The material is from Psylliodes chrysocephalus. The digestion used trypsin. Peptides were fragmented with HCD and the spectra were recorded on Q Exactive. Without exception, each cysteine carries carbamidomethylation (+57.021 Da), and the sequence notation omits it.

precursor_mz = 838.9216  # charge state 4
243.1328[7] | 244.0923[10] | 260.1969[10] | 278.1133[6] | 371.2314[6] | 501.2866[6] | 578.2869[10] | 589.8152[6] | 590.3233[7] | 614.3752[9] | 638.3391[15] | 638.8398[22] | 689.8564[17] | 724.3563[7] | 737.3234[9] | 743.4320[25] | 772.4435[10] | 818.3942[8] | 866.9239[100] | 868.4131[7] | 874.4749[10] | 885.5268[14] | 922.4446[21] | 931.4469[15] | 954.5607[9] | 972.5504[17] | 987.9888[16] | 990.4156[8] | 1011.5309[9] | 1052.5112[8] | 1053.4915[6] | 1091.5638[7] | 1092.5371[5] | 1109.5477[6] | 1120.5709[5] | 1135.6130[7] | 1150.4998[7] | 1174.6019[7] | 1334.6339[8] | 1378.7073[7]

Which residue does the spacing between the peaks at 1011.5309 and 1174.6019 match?
The gap comes to 163.0710. The residue that fits is tyrosine (Y), residue mass 163.0633.

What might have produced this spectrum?
KVCILGTLSYNELEPSTLCYHMPSGIEIK (prob. 99%)

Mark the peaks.
internal-EL at 243.1328; internal-NE at 244.0923; y2 at 260.1969; internal-YN at 278.1133; y3-H2O at 371.2314; b4 at 501.2866; y15 3+ at 578.2869; b5 at 614.3752; b12 2+ at 689.8564; y12 2+ at 724.3563; y7 at 743.4320; b7 at 772.4435; y14 2+ at 818.3942; y15 2+ at 866.9239; y8 at 874.4749; b8 at 885.5268; y16-H2O 2+ at 922.4446; y16 2+ at 931.4469; b9-H2O at 954.5607; b9 at 972.5504; y17 2+ at 987.9888; y9 at 1011.5309; y18 2+ at 1052.5112; y19 2+ at 1109.5477; b10 at 1135.6130; y10 at 1174.6019; y11 at 1334.6339; b12 at 1378.7073

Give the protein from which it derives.
Uncharacterized protein (PSYICH_LOCUS1203, A0A9P0CDQ3), residues 188 to 216.

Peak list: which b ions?
b4, b5, b7, b8, b9, b10 and b12.

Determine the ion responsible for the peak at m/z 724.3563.
m/z 724.3563 is assigned as y12 2+, that is, the last 12 residues (LCYHMPSGIEIK), charge 2+.